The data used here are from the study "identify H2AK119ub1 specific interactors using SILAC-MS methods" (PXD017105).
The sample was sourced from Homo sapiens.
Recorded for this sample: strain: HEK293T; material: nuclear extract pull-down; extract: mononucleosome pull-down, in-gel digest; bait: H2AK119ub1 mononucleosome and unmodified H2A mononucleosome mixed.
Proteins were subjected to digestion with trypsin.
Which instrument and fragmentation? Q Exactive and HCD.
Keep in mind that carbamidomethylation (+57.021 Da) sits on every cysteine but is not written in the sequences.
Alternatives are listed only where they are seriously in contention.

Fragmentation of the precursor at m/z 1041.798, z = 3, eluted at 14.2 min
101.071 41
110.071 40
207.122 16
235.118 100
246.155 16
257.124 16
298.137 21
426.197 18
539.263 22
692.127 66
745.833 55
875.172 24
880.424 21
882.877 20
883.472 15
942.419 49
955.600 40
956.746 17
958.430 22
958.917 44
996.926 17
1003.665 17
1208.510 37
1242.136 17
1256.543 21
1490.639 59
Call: AGQPHSSSDAAQAPAEQPHSSSDAAQAPCPR(+10)
Posterior probability: 60%
Could also be: none in contention
Measured neutral mass: 3122.372 Da
Peaks accounted for: {"539.26": "y4", "880.42": "y8", "1256.54": "y12", "1490.64": "y14", "745.83": "y14^2", "958.43": "y18^2", "257.12": "b3", "1208.51": "b13", "101.07": "a2", "207.12": "PH-CO internal", "235.12": "PH internal", "298.14": "PAE internal", "426.20": "PAEQ internal", "110.07": "Imm-H"}